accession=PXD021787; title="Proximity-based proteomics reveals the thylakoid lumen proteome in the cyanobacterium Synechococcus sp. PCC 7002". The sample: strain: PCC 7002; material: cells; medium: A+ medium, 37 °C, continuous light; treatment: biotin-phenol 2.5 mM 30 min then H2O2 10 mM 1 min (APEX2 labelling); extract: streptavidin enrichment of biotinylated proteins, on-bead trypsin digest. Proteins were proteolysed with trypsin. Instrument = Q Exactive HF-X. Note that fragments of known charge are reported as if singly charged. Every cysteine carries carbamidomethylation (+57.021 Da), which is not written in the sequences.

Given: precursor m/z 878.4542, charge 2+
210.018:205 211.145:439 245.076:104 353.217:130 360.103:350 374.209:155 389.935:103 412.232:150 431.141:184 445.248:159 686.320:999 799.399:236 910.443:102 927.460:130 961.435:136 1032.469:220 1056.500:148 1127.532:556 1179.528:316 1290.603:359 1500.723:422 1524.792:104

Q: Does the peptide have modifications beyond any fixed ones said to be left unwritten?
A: No.

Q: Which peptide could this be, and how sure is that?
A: AALPLYAEQLPQNGDR [0.99]

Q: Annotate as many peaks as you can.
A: int(LP) (211.145), b4 (353.217), y6 (686.320), y7 (799.399), y8-NH3 (910.443), y8 (927.460), y9 (1056.500), y10 (1127.532), y11 (1290.603), y13 (1500.723)

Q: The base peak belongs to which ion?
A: m/z 686.320 is labelled y6, which refers to the last 6 residues (PQNGDR), charge 1+.

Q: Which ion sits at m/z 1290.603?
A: Ion: y11. m/z: 1290.603. Corresponds to the last 11 residues (YAEQLPQNGDR), charge 1+.

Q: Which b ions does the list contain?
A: b4.

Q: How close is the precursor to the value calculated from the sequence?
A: The error is -0.7 ppm relative to the theoretical m/z of 878.4549.